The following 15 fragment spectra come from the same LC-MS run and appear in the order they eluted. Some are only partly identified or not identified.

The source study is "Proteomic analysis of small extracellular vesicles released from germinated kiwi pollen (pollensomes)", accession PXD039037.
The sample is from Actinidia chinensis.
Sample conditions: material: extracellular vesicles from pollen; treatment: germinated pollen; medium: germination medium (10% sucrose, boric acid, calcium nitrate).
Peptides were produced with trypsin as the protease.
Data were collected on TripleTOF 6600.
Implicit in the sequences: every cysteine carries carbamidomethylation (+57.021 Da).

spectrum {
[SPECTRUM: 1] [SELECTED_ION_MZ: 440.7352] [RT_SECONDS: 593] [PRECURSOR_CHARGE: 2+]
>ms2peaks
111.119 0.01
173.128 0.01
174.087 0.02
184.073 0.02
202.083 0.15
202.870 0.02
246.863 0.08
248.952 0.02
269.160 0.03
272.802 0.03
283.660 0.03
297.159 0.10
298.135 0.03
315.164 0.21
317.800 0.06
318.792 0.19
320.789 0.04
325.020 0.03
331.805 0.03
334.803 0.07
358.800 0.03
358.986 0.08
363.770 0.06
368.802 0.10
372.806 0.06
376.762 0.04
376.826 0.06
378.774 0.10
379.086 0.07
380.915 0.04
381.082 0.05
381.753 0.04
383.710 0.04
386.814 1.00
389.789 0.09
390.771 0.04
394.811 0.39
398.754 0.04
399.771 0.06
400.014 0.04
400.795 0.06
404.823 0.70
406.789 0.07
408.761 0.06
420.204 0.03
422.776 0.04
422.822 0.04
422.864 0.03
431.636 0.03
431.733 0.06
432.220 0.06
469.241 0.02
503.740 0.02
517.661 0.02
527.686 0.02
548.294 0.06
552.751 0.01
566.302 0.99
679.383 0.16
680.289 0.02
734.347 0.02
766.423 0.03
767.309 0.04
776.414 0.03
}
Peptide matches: no confident match

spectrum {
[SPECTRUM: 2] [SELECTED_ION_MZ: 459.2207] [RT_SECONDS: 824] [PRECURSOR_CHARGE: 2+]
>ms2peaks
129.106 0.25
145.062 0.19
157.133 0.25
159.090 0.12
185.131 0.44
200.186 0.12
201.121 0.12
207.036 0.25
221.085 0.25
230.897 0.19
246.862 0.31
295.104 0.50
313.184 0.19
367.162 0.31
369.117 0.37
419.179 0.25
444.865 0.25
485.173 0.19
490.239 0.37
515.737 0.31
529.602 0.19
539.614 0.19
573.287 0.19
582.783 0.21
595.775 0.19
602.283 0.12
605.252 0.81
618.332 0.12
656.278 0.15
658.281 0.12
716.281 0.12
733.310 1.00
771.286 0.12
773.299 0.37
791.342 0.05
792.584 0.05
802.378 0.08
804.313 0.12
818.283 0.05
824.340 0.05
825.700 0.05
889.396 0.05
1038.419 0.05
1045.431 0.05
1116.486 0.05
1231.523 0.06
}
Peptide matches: unknown

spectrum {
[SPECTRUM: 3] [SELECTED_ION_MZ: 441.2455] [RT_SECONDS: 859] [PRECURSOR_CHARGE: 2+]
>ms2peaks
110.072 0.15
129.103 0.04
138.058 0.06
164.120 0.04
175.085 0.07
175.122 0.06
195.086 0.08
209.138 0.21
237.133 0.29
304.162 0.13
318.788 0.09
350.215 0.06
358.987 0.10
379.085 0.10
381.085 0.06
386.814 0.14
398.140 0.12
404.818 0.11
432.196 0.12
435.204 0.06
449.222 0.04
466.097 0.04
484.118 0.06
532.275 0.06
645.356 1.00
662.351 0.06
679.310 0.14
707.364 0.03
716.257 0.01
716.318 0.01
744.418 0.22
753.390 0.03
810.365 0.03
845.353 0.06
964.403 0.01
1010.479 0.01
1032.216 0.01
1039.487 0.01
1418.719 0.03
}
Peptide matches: unidentified

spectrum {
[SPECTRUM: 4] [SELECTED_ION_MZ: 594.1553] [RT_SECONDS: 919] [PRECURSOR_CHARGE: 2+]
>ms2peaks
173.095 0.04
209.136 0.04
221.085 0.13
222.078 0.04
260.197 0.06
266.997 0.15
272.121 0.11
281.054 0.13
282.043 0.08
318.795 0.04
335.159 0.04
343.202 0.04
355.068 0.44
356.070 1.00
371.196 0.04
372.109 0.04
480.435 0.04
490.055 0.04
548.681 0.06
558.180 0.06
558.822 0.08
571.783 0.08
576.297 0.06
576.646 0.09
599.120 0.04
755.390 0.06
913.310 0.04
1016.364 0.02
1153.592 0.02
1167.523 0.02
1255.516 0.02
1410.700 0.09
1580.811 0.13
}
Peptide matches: none found

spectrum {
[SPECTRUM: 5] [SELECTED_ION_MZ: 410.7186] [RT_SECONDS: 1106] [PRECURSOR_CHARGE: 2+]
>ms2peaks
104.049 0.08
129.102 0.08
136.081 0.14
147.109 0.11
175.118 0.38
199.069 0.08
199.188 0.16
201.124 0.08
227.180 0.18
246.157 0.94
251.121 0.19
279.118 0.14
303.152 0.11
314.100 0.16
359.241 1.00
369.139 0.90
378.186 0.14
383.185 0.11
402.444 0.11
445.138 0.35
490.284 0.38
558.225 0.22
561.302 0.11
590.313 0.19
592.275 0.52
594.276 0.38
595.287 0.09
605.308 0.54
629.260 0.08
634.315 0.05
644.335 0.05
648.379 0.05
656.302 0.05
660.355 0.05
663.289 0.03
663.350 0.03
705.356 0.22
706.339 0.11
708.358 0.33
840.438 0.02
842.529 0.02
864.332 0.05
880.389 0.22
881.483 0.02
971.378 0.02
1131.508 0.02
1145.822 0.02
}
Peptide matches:
* KSMDLAR: 40%
Peak annotations:
- y_1, 175.118
- y_2, 246.157
- y_5++, 303.152
- y_3, 359.241
- y_5, 605.308

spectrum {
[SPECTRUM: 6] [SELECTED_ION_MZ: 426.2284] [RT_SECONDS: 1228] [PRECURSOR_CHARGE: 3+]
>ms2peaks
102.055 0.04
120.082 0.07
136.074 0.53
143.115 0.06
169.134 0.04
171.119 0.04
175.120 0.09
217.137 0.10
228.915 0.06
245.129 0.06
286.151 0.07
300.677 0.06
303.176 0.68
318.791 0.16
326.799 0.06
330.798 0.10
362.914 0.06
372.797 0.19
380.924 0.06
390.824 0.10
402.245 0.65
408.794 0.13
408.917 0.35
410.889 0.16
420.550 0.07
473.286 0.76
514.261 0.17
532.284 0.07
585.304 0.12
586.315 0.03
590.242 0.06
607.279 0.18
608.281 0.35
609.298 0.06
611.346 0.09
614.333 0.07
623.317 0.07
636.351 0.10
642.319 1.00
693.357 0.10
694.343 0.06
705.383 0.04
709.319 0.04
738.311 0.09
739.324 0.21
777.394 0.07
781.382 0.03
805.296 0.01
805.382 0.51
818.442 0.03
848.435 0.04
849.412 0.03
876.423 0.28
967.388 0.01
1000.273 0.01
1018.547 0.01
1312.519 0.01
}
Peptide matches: none found

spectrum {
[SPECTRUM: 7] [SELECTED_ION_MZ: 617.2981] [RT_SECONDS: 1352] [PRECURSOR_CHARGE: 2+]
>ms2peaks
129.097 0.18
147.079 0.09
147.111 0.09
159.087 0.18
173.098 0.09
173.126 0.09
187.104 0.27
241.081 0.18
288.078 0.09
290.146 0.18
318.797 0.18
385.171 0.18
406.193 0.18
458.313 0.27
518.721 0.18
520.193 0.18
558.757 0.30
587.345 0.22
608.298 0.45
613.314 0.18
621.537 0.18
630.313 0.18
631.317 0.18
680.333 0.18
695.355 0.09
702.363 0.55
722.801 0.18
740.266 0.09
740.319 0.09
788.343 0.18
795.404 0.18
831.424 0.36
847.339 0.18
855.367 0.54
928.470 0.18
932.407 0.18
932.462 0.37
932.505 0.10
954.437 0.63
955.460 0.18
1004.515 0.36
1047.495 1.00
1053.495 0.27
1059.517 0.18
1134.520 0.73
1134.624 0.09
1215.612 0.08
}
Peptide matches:
* VSDTEDEGIIR: 95%
Precursor error: -5.5 ppm; Cleavages seen: 7 of 10; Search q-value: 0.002
Peak annotations:
- b_2, 187.104
- b_4-H2O, 385.171
- y_4, 458.313
- y_10-H2O++, 558.757
- y_5, 587.345
- prec-H2O++, 608.298
- y_6, 702.363
- y_7, 831.424
- y_8, 932.462
- y_9, 1047.495
- y_10, 1134.520

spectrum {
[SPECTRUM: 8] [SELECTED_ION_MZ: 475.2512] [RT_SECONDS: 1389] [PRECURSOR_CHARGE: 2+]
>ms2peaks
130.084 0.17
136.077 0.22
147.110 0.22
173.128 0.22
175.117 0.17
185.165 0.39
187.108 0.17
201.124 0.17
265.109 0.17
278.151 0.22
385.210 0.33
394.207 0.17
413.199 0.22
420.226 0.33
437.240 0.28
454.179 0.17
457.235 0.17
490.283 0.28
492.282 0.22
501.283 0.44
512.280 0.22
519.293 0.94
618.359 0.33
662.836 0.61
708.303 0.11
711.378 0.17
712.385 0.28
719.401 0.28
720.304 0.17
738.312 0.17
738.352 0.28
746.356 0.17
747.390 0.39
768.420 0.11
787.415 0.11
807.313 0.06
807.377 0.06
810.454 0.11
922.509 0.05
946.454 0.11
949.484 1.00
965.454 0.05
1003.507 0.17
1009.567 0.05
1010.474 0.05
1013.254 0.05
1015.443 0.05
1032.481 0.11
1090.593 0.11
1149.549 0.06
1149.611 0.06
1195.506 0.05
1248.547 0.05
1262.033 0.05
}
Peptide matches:
* ETTVVWSK: 85%
Precursor error: -4.0 ppm; Cleavages seen: 5 of 7; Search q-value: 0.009
Peak annotations:
- y_1-NH3, 130.084
- y_1, 147.110
- b_4-H2O, 413.199
- y_3, 420.226
- y_4-H2O, 501.283
- b_5-H2O, 512.280
- y_4, 519.293
- y_5, 618.359
- y_6, 719.401

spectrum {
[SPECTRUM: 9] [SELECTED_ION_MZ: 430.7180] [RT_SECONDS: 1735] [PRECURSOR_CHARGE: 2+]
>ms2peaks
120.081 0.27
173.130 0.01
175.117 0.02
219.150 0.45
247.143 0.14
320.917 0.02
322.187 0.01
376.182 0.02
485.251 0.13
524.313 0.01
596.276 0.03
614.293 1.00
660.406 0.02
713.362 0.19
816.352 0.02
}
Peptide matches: unassigned

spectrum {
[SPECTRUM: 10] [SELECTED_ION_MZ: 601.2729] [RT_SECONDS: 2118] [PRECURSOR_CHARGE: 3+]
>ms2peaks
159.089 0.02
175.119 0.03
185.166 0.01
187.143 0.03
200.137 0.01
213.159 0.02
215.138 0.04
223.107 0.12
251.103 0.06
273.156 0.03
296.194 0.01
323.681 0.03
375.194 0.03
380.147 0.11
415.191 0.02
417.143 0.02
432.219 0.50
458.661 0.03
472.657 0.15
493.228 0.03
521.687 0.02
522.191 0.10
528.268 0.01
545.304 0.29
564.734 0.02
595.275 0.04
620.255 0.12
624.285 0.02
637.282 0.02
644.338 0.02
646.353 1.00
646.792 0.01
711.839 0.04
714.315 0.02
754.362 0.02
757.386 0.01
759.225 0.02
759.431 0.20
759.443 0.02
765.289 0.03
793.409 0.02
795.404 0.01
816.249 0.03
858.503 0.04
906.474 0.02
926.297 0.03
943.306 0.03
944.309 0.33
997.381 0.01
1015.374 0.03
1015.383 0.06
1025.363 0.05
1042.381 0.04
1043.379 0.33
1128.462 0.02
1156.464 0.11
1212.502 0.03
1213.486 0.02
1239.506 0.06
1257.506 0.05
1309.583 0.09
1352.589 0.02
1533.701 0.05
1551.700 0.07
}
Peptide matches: unknown

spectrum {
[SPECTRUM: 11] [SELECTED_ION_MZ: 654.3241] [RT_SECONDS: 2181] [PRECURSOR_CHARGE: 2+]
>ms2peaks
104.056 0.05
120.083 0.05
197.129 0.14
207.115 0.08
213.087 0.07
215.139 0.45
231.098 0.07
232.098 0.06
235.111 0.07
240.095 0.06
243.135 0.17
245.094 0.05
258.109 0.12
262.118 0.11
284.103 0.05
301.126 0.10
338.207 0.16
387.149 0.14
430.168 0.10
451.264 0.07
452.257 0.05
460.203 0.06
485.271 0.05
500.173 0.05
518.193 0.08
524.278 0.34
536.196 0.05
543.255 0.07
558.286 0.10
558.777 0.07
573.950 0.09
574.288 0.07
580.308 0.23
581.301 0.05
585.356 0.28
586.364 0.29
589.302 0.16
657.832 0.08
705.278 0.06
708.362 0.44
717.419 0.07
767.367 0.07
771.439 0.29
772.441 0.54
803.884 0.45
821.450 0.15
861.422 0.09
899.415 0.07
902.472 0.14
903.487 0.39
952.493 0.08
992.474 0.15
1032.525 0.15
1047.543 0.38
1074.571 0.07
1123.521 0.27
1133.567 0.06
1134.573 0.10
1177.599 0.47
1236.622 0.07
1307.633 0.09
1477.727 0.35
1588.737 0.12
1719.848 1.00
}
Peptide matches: no confident match

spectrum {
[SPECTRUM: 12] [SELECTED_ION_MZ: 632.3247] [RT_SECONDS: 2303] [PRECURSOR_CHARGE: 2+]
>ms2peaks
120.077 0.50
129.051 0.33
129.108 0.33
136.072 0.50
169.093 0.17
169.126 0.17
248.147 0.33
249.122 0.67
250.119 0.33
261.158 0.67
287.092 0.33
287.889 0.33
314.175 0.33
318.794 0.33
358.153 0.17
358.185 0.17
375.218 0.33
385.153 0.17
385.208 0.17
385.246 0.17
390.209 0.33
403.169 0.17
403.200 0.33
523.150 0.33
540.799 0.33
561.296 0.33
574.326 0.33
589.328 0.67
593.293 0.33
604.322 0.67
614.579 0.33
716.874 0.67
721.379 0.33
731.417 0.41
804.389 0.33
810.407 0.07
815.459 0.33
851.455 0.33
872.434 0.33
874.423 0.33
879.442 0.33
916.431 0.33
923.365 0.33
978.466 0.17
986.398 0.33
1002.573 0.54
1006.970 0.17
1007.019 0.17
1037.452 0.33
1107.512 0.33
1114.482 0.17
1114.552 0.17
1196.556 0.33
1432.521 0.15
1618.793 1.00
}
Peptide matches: unknown

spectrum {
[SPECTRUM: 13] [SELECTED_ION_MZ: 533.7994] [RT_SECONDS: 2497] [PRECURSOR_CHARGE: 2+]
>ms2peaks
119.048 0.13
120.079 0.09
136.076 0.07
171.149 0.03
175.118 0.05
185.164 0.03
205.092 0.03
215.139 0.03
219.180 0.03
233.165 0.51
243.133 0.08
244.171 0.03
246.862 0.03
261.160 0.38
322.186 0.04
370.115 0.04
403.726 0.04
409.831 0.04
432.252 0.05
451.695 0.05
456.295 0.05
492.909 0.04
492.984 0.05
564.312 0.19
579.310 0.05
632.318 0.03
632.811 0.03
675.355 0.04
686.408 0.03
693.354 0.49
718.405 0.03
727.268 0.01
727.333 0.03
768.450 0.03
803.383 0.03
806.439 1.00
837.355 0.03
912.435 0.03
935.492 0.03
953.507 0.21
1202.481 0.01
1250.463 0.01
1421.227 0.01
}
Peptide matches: no confident match

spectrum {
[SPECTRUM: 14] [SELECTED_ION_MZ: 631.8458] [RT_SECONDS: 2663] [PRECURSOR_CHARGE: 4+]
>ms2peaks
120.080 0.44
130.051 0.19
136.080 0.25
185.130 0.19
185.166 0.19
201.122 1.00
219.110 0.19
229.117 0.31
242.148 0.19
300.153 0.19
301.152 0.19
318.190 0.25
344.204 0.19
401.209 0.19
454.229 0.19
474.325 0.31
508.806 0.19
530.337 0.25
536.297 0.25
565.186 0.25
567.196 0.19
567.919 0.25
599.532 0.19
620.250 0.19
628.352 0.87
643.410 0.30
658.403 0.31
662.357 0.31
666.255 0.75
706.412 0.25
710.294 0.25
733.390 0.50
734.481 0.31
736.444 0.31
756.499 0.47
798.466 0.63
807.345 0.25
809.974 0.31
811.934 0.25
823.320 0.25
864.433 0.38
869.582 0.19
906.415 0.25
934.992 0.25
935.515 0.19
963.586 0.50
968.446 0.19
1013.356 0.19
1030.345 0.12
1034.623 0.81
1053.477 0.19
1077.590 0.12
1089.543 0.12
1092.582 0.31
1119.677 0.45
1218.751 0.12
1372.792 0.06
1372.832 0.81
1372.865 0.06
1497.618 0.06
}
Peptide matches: no reliable match

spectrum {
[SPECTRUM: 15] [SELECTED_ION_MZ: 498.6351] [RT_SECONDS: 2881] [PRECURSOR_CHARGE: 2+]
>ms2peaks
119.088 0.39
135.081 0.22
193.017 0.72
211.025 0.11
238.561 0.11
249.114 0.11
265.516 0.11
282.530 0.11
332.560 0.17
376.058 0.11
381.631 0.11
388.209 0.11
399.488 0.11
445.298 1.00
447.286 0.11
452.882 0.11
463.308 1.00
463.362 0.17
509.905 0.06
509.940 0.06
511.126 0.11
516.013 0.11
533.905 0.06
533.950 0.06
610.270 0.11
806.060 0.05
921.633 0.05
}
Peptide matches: unknown